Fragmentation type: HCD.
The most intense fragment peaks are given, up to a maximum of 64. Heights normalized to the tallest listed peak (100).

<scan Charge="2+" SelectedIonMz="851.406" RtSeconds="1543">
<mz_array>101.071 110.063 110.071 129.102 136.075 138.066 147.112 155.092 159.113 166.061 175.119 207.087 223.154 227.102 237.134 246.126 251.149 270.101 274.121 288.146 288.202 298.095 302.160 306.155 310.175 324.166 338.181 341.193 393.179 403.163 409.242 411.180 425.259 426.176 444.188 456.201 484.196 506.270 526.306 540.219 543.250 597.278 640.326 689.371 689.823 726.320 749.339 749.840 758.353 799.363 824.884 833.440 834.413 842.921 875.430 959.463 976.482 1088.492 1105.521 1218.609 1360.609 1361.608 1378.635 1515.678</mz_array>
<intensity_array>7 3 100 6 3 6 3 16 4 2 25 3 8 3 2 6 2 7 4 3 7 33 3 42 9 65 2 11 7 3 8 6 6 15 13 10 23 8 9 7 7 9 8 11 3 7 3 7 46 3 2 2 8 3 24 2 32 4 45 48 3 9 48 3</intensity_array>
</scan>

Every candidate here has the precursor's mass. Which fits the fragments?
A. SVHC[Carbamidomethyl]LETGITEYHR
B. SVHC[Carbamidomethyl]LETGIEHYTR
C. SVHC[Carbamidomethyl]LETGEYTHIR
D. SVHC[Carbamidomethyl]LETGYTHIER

SVHC[Carbamidomethyl]LETGEYTHIR (C). Matched b and y fragment ions: 13 for A, 13 for B, 17 for C and 13 for D.

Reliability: 0.99
Explained peaks: immonium H 110.07, immonium Y 136.08, a2 159.11, y1 175.12, int HI-CO 223.15, int VH 237.13, int C[Carbamidomethyl]L-CO 246.13, int HI 251.15, int HC[Carbamidomethyl]-CO 270.10, int C[Carbamidomethyl]L 274.12, y2 288.20, int HC[Carbamidomethyl] 298.10, b3-H2O 306.16, b3 324.17, int C[Carbamidomethyl]LE 403.16, int HC[Carbamidomethyl]L 411.18, y3 425.26, a4 456.20, b4 484.20, y4 526.31, int HC[Carbamidomethyl]LE 540.22, b5 597.28, y5 689.37, y11++ 689.82, b6 726.32, y12-H2O++ 749.34, y12-NH3++ 749.84, y12++ 758.35, y13-NH3++ 799.36, y7 875.43, y8-NH3 959.46, y8 976.48, y9-NH3 1088.49, y9 1105.52, y10 1218.61, y11-NH3 1361.61, y11 1378.64, y12 1515.68